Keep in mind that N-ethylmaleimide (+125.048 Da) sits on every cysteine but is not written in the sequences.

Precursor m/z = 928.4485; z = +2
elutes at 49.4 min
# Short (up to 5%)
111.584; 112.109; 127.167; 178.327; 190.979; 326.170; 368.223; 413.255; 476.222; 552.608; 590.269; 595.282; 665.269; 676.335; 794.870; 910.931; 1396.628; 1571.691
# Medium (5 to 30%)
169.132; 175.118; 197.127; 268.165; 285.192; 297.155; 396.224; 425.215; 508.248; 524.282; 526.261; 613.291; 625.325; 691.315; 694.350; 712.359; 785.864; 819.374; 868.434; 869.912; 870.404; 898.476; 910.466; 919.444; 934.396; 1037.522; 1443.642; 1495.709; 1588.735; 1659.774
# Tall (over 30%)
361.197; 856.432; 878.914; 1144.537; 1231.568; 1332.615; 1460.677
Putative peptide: VPAQQTSPLDQTNDWR, confident, 99%
PTMs: none | Chemical formula: C79H122N24O28 | Calculated mass: 1854.8860 Da | Error: -1.9 ppm | Explained intensity: 80% | Backbone bonds with an ion: 14 of 15 | Observed mass: 1854.882 Da
Interpreted peaks: {"169.132": "a2", "175.118": "y1", "197.127": "b2", "268.165": "b3", "297.155": "internal PAQ", "326.170": "internal PLD", "361.197": "y2", "396.224": "b4", "425.215": "internal PAQQ", "476.222": "y3", "524.282": "b5", "526.261": "internal PAQQT", "590.269": "y4", "613.291": "internal PAQQTS", "625.325": "b6", "691.315": "y5", "694.350": "b7-H2O", "712.359": "b7", "785.864": "y13-H2O^2", "794.870": "y13^2", "819.374": "y6", "869.912": "y15-H2O^2", "870.404": "y15-NH3^2", "878.914": "y15^2", "919.444": "p-H2O^2", "934.396": "y7", "1037.522": "b10", "1144.537": "y9", "1231.568": "y10", "1332.615": "y11", "1443.642": "y12-NH3", "1460.677": "y12", "1495.709": "b14", "1588.735": "y13", "1659.774": "y14"}

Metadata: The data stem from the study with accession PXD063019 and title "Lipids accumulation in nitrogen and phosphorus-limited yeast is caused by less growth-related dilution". Species in the dataset: Yarrowia lipolytica and Rhodotorula toruloides. The sample: strain: IFO0880; material: cells; method: label-free data-dependent acquisition, Orbitrap Fusion Lumos. Protease used: trypsin. Fragmentation used: HCD.